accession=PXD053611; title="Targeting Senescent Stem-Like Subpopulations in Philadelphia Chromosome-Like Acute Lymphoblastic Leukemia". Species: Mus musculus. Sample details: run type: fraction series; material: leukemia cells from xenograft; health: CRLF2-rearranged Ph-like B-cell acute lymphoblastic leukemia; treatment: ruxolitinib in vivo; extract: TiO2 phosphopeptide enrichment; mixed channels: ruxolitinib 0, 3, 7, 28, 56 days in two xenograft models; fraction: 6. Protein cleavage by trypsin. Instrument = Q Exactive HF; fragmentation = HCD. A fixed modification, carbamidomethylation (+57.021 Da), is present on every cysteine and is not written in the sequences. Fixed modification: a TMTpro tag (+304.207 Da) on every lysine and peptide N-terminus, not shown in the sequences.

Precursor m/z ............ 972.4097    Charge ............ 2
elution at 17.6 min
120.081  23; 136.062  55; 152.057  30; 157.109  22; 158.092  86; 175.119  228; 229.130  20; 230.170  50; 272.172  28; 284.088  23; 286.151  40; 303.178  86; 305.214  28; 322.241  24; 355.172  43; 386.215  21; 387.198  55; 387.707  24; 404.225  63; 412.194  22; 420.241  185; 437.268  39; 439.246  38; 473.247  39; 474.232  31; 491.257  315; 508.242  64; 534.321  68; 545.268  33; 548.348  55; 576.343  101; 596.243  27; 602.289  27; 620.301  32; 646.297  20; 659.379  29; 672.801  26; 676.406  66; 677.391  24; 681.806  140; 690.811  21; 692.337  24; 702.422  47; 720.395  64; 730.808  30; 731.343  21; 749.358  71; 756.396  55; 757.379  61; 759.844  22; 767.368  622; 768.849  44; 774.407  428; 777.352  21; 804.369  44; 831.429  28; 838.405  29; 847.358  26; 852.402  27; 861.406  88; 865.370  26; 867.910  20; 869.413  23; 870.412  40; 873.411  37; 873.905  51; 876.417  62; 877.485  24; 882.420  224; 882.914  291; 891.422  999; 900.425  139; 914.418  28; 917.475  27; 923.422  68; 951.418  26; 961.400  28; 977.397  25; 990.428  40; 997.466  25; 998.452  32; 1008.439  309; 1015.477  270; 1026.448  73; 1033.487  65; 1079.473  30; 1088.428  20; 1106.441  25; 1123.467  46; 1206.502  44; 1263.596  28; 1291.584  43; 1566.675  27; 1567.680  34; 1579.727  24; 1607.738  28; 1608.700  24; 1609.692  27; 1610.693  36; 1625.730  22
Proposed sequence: DRM(ox)DGS(ph)DFESTGAR
Confidence in the match: 0.99
Other possibilities: none
PTMs: oxidation on M3 and phosphorylation on S6
Molecular formula: C68[13C]7H120N21[15N]2O33PS
Precursor mass error: -0.2 ppm
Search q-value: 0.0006
Species: Mus musculus
Neutral mass: 1942.805 Da
Order taken from the database: M3-D4, G5-D7, G12-A13
Fragment matches:
- imm F, 120.08
- y(1)-H2O, 157.11
- y(1)-NH3, 158.09
- y(1), 175.12
- y(2)-NH3, 229.13
- y(3)-NH3, 286.15
- y(3), 303.18
- whole tag, 305.21
- y(4)-H2O, 386.22
- y(4)-NH3, 387.20
- y(4), 404.23
- b(1), 420.24
- y(5)-H2O, 473.25
- y(5)-NH3, 474.23
- y(5), 491.26
- a(2), 548.35
- b(2), 576.34
- y(6)-H2O, 602.29
- y(6), 620.30
- b(3)-CH4SO, 659.38
- y(7)-H2O, 749.36
- y(7), 767.37
- b(4)-CH4SO, 774.41
- b(5)-CH4SO, 831.43
- b(4), 838.41
- y(8)-NH3, 865.37
- precursor-H3PO4^2, 923.42
- y(9)-H3PO4, 951.42
- y(10)-H3PO4, 1008.44
- b(7)-H3PO4, 1079.47
- y(11)-H3PO4, 1123.47